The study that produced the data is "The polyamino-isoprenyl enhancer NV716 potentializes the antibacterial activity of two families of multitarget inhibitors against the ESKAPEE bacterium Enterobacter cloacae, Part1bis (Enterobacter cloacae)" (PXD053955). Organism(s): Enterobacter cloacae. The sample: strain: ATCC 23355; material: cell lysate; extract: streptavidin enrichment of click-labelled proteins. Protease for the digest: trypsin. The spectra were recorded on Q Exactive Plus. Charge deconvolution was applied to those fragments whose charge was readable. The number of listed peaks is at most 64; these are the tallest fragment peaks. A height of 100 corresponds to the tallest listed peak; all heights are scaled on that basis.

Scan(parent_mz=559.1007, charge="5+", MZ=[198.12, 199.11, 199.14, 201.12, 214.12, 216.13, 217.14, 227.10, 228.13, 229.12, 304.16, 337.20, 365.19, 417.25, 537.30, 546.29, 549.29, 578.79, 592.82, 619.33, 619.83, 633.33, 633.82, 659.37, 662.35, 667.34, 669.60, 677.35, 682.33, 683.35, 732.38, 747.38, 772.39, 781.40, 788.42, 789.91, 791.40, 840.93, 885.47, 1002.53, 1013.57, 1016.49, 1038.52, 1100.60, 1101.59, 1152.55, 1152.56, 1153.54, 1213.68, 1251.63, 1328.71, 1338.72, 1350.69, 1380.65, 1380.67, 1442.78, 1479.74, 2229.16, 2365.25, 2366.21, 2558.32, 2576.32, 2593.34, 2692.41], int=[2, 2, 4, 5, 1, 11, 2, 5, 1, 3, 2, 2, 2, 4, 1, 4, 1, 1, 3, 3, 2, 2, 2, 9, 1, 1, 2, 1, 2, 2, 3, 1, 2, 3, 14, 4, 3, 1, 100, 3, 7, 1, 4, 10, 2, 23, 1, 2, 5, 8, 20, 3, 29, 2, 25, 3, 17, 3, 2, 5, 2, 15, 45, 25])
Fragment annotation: 304.16 y2 +ER | 417.25 y3 +L | 546.29 y4 +E | 659.37 y5 +L | 788.42 y6 +E | 885.47 y7 +P | 1013.57 y8 +K | 1100.60 y9 +S | 1213.68 y10 +I | 1328.71 y11 +D | 2229.16 y18 | 2366.21 y19 +H | 2593.34 y22 +GGL | 2692.41 y23 +V | 199.14 b2 +VV | 537.30 b10(2+) | 1350.69 b12 +YN | 789.91 b14(2+) +ID | 2576.32 y22-NH3 | 667.34 b12-NH3(2+) | 781.40 b14-NH3(2+) | 198.12 internal-SK-H2O | 199.11 internal-PE-CO | 201.12 internal-IS | 214.12 internal-VGG | 216.13 internal-SK | 227.10 internal-PE | 228.13 internal-NI | 229.12 internal-ID | 365.19 internal-GGLH
Suggested sequence: VVGGLHQRPEYNIDISKPELELER
Estimated confidence: firm
Formula: C123H199N35O39; Theoretical neutral mass: 2790.4664 Da; Mass error: +0.2 ppm; Share of listed intensity explained: 72%; Cleavages seen: 16 of 23; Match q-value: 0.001; Order not fixed by the main ion series: G3-L5, Q7-E10, Y11-N12, E23-R24